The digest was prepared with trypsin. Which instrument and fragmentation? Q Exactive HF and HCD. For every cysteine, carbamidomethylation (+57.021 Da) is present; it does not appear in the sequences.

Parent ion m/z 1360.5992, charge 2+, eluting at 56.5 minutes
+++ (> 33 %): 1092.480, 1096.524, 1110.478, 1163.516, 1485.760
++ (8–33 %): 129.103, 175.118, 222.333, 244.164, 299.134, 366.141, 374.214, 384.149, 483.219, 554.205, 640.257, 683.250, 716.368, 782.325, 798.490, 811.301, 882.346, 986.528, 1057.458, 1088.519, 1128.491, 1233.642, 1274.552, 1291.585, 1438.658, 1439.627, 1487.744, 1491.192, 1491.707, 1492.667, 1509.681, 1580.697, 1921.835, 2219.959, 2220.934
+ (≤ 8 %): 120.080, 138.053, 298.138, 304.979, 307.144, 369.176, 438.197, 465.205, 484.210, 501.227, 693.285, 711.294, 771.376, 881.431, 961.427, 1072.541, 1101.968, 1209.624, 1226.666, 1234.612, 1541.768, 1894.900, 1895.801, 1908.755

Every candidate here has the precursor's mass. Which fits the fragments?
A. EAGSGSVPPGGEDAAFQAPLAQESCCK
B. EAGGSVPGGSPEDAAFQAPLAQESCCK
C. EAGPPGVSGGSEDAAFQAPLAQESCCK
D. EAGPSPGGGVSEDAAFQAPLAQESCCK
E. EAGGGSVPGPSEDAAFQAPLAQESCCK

Option: B; peptide: EAGGSVPGGSPEDAAFQAPLAQESCCK. How many b and y ions does each candidate match? 11 for A, 16 for B, 11 for C, 11 for D and 11 for E.

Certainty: very high, 99%
Peaks accounted for: 307.144 = y2, 554.205 = y4, 683.250 = y5, 811.301 = y6, 882.346 = y7, 1092.480 = y9, 1163.516 = y10, 1291.585 = y11, 1438.658 = y12, 1509.681 = y13, 1580.697 = y14, 1921.835 = y17, 961.427 = y17^2, 2219.959 = y21, 1110.478 = y21^2, 501.227 = b6, 129.103 = y1-H2O, 1274.552 = y11-NH3, 1492.667 = y13-NH3, 1101.968 = y21-NH3^2, 384.149 = b5-H2O, 483.219 = b6-H2O, 299.134 = int(PGGS), 120.080 = imm F